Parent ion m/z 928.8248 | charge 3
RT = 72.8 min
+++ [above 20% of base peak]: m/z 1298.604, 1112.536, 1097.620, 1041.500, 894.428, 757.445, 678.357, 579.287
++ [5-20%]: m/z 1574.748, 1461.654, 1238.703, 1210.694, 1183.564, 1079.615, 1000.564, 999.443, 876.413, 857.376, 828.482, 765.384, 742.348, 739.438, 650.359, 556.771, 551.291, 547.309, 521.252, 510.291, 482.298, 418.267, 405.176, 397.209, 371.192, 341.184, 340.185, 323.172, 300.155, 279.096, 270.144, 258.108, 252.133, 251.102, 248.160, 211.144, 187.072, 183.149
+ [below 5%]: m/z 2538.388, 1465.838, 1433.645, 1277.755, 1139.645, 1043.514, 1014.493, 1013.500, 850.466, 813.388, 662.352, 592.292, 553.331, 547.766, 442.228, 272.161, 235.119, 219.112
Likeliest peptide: DAIAAHVSEFAADYLLPATAPLEGLTK
Confidence in the match: near certain
Elemental formula: C127H198N30O40; Theoretical neutral mass: 2783.4382 Da; Precursor error: +5.2 ppm; Intensity explained: 89%; Observed mass: 2783.453 Da
Fragment assignments:
183.15	internal LP-CO
187.07	b2
211.14	internal LP
219.11	internal FA
248.16	y2
251.10	internal DY-CO
252.13	internal PAT-H2O
258.11	internal AAD
270.14	internal PAT
272.16	a3
279.10	internal DY
300.16	b3
340.19	internal PLE
341.18	internal PATA
371.19	b4
397.21	internal PLEG
405.18	internal FAAD
418.27	y4
442.23	b5
510.29	internal PLEGL
521.25	b10^2
547.31	y5
547.77	b11-H2O^2
551.29	a6
556.77	b11^2
579.29	b6
592.29	b12^2
650.36	a7
678.36	b7
739.44	y7-H2O
757.45	y7
765.38	b8
828.48	y8
876.41	b9-H2O
894.43	b9
1000.56	y10
1013.50	a10
1014.49	b20^2
1041.50	b10
1079.62	y11-H2O
1097.62	y11
1112.54	b11
1183.56	b12
1210.69	y12
1298.60	b13
1461.65	b14
1574.75	b15

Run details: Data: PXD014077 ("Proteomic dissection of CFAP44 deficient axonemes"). Species: Leishmania mexicana MHOM/GT/2001/U1103. Promastigotes extracted with 1% octylglucoside, then 1M NaCl; flagellar skeletons purified by sucrose gradient centrifugation; FASP tryptic digestion; LC-MS/MS on Q Exactive; label-free quantitation (SINQ). Conditions of this sample: strain: MHOM/GT/2001/U1103 Cas9 T7; material: flagellar skeletons (axonemes) of promastigotes; genotype: parental (Cas9 T7); extract: detergent- and salt-insoluble flagellar skeleton fraction. Digestion protease: trypsin. Note that the data were acquired on Q Exactive with HCD fragmentation.